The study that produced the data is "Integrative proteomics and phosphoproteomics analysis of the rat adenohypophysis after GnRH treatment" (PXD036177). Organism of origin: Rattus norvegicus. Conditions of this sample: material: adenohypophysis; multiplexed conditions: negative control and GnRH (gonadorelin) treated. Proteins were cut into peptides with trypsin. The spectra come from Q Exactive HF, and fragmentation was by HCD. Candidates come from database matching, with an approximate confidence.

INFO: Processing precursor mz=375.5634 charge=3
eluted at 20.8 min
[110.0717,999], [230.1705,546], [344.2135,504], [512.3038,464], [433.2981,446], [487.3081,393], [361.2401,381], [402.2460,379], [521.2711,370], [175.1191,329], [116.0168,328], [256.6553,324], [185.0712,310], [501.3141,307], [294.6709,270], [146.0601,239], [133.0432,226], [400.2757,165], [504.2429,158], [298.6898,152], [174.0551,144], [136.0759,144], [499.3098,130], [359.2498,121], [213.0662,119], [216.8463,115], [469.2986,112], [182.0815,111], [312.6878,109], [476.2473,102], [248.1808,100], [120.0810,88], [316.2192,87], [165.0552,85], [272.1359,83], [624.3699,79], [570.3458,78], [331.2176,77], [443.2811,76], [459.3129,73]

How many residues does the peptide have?
It contains 8 residues.

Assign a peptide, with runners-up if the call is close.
{"(+229.16)-GLSHVLNR": 0.99}

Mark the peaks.
175.1191: y_1 | 402.2460: y_3 | 501.3141: y_4 | 400.2757: b_2 | 487.3081: b_3 | 624.3699: b_4 | 312.6878: b_4++ | 272.1359: y_2-NH3 | 469.2986: b_3-H2O | 459.3129: a_3 | 110.0717: immonium H | 230.1705: cleaved tag

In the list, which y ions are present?
y1, y3 and y4.